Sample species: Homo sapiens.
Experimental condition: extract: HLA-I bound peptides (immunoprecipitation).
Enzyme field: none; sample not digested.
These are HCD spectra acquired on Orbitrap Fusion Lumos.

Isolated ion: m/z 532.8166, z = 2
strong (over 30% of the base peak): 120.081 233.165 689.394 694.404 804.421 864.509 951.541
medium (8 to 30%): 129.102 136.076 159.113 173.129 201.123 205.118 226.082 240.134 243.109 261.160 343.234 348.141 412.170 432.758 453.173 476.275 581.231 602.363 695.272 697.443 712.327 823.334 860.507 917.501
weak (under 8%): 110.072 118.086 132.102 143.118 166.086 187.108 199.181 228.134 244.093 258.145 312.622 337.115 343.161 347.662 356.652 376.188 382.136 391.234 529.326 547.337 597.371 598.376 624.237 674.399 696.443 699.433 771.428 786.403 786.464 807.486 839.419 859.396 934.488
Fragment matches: y1 +F at 166.086; y3 +PK at 391.234; y4 +R at 547.337; y5 +F at 694.404; y6 +I at 807.486; y7 +G at 864.509; y7++ at 432.758; y8 +S at 951.541; y8++ at 476.275; b2 +IS at 201.123; b3 +G at 258.145; b6 +IFR at 674.399; y4-H2O at 529.326; b3-H2O at 240.134; a2 at 173.129; internal IF-CO at 233.165; internal IF at 261.160; immonium F at 120.081
Proposed sequence: ISGIFRPKF 0.99
Mods: none | Molecular formula: C52H81N13O11 | Precursor mass error: +0.7 ppm | Intensity explained: 48% | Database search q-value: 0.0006 | Protein match: Tyrosine-protein kinase Fes/Fps (FES, P07332) | Location: 431-439 | Precursor neutral mass: 1063.619 Da | Order taken from the database: P7-K8